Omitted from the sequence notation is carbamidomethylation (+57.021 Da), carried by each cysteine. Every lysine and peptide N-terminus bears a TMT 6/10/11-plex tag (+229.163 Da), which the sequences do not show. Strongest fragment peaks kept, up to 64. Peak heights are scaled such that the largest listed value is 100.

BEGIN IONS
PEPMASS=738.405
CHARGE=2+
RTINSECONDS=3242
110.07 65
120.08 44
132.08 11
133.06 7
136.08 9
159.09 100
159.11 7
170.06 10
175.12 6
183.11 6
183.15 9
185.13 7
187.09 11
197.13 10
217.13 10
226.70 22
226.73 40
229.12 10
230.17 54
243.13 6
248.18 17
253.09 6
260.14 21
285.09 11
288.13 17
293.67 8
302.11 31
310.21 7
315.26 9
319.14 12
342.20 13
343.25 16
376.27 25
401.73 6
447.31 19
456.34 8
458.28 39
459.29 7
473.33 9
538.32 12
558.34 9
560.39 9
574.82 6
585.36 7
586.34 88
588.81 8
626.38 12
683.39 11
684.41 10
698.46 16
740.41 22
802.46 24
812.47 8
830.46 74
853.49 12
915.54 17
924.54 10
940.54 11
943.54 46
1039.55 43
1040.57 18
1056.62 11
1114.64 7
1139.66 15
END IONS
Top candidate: LDQPFLLTWN [high]
Mods: only the fixed ones | Molecular formula: C68[13C]4H107N14[15N]O18 | Calculated monoisotopic mass: 1474.8023 Da | Peptide ends: one end was not made by the enzyme | Residues whose order the peaks leave open: none
Annotation: [(159.09, "immonium W"), (586.34, "b3"), (830.46, "b5"), (230.17, "whole tag"), (943.54, "b6"), (120.08, "immonium F"), (458.28, "b2"), (302.11, "y2-NH3"), (802.46, "a5"), (260.14, "TW-CO internal"), (915.54, "a6"), (288.13, "TW internal"), (343.25, "b1"), (1139.66, "b8-H2O"), (319.14, "y2"), (1056.62, "b7"), (683.39, "b4"), (315.26, "a1"), (558.34, "a3"), (459.29, "b2 iso1"), (133.06, "y1")]

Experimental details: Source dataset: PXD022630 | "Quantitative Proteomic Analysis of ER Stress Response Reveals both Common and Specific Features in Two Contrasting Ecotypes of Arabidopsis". Sample from Arabidopsis thaliana. Sample details: material: whole seedlings. enzyme=trypsin. Measured on Q Exactive (HCD).